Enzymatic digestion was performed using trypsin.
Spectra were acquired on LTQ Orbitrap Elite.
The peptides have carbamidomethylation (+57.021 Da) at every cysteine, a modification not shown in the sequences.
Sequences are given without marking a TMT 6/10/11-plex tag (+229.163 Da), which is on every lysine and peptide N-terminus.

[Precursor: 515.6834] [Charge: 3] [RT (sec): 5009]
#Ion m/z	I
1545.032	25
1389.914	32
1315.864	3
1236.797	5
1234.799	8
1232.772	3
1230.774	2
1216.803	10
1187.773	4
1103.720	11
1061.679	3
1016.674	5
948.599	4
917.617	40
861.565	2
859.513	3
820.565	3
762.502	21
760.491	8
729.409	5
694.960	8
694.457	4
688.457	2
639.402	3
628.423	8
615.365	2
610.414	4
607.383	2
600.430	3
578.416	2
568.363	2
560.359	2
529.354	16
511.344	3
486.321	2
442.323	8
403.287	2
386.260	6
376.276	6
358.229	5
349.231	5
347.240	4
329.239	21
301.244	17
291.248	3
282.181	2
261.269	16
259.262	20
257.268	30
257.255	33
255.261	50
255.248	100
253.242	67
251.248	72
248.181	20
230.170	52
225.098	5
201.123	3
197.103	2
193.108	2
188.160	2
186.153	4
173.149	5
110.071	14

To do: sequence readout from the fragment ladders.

The precursor sits at m/z 515.6834 with charge 3+, so the neutral mass is 1544.028 Da.

Here is the y series, read from the C-terminus and starting from water plus a proton (19.018):
y1 376.276: +357.258 = K(+229.16)
y3 820.565: +444.289 = tentatively K(+229.16) + S, order unknown
y4 917.617: +97.052 = P
y6 1103.720: +186.103 = tentatively S + V, order unknown
y7 1216.803: +113.083 = L/I
What is left from the last y ion to MH+: 328.23 = V with the terminal +229.16

Series: b; read from: N-terminus; start: a proton (1.007):
b1 329.239: +328.232 = V with the terminal +229.16
b2 442.323: +113.084 = L/I
b3 529.354: +87.031 = S
b4 628.423: +99.069 = V

Putting the steps together: VLSVP<gap 444.289>K. This is not a full sequence. L is written for L/I.

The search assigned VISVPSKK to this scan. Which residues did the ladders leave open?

444.289 = SK[TMT6plex] (calculated 444.290)
Calculated mass 1544.027 Da; observed 1544.028 Da.

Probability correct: 99%
Ion assignments: 230.170: whole tag | 301.244: a(1)+ | 329.239: b(1)+ | 376.276: y(1)+ | 442.323: b(2)+ | 511.344: b(3)-H2O+ | 529.354: b(3)+ | 600.430: a(4)+ | 610.414: b(4)-H2O+ | 628.423: b(4)+ | 820.565: y(3)+ | 917.617: y(4)+ | 1103.720: y(6)+ | 1216.803: y(7)+ | 1545.032: prec+